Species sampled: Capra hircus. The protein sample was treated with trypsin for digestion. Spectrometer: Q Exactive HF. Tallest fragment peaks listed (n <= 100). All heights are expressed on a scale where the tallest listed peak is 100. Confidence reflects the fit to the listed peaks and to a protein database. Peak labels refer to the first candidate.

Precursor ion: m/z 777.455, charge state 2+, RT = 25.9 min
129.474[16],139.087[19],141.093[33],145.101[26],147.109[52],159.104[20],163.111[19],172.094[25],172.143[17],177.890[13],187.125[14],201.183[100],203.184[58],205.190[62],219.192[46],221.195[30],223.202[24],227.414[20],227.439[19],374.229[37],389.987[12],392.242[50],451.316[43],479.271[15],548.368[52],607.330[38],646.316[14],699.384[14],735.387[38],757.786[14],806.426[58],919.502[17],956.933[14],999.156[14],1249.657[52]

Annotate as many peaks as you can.
* 392.242 = b1
* 451.316 = y1
* 548.368 = y2
* 607.330 = b3
* 735.387 = b5
* 806.426 = b6
* 919.502 = b7

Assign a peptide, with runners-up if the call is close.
{"[iTRAQ8plex]-SQSGAALSPK[iTRAQ8plex]": "almost certain"}

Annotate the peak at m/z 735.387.
Ion: b5. m/z: 735.387. Corresponds to the first 5 residues (SQSGA), charge 1+.

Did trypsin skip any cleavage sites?
None were missed.

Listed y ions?
y1 and y2.

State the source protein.
HCV F-transactivated protein 1 (A0A452DMT7), residues 34 to 43 (shared; other genes: 1).